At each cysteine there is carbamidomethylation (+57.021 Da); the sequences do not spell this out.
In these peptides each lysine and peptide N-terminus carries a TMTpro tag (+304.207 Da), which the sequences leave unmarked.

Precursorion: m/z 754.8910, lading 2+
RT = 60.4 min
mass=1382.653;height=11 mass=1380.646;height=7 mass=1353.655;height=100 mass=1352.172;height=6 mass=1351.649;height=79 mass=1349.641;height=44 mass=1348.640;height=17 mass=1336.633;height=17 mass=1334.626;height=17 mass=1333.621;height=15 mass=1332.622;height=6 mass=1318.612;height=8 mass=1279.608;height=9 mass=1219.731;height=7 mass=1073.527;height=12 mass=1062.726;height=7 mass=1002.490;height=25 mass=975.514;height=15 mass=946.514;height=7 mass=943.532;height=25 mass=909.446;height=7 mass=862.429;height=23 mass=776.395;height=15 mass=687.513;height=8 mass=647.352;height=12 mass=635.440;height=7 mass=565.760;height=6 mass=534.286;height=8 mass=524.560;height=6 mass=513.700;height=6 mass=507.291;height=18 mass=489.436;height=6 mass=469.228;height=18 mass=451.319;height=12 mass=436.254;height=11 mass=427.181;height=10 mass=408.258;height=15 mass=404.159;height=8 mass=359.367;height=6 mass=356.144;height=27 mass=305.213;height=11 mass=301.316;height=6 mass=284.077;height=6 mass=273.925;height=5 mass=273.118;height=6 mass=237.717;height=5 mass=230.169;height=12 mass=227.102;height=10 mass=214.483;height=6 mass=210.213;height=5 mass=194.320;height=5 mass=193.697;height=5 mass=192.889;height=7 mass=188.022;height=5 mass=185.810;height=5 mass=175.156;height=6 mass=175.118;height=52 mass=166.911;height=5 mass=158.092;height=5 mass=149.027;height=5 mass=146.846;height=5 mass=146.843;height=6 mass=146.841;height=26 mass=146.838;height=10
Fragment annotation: {"y1": 175.12, "y5": 647.35, "y6": 776.40, "y8": 1002.49, "y9": 1073.53, "b1": 436.25, "b2": 507.29, "b5": 862.43, "b6": 975.51, "y1-NH3": 158.09, "y2-NH3": 273.12, "y3-NH3": 404.16, "a1": 408.26, "internal PEE": 356.14, "internal APEE": 427.18, "internal PEEI": 469.23, "cleaved tag": 305.21}
Possible identities:
#1 MAPEEIIMDR: very strong
Modifications: only the fixed ones | Chemical formula: C58[13C]7H110N14[15N]2O20S2 | Calculated mass: 1507.7699 Da | Precursor error: -1.6 ppm | Backbone bonds with an ion: 6 of 9 | Protein: Plasminogen activator inhibitor 1 (SERPINE1, P05121) | Position in protein: 370-379 | Observed mass: 1507.767 Da | Residues whose order the peaks leave open: P3-E4, I7-D9

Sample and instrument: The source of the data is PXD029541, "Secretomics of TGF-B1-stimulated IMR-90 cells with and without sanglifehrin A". Source species: Homo sapiens. Recorded for this sample: strain: IMR-90; material: lung fibroblast culture supernatant (secretome); method: TMT multiplexed, Orbitrap Fusion Lumos; extract: tryptic peptides. Protease: trypsin.